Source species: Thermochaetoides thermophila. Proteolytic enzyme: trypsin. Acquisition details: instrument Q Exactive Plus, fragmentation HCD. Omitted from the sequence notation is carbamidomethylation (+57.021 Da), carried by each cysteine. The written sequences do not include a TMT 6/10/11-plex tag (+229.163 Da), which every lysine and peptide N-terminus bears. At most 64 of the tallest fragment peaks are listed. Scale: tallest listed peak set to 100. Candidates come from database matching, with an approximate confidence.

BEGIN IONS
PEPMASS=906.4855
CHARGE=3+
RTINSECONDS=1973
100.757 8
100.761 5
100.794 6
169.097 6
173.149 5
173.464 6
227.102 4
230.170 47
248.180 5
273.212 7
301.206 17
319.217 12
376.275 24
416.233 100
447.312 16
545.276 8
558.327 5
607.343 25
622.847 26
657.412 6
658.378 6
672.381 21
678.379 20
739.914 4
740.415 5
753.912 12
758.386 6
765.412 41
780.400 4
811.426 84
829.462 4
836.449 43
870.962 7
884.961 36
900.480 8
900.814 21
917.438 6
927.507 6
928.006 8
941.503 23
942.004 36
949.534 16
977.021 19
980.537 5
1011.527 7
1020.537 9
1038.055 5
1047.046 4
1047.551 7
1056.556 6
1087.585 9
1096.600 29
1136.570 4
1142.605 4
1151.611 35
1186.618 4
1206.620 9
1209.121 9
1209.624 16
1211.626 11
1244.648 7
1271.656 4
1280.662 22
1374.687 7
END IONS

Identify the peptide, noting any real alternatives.
AN(deam)EVNKEVYDFLASACAK (99%)

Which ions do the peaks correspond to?
tag ion 230.170
a1 273.212
b1 301.206
y1 376.275
b2 416.233
y2 447.312
b3 545.276
b6++ 558.327
y3 607.343
b7++ 622.847
b8++ 672.381
y4 678.379
b9++ 753.912
b5 758.386
y5 765.412
b10++ 811.426
y6 836.449
b11++ 884.961
p-H2O+++ 900.480
p-NH3+++ 900.814
b12++ 941.503
b12++ isotope 942.004
y7 949.534
b13++ 977.021
y13++ 980.537
b14-H2O++ 1011.527
b14++ 1020.537
b15-H2O++ 1047.046
b15-NH3++ 1047.551
y8 1096.600
y16-H2O++ 1142.605
y16++ 1151.611
y17++ 1209.121
y17++ isotope 1209.624
y9 1211.626
y10 1374.687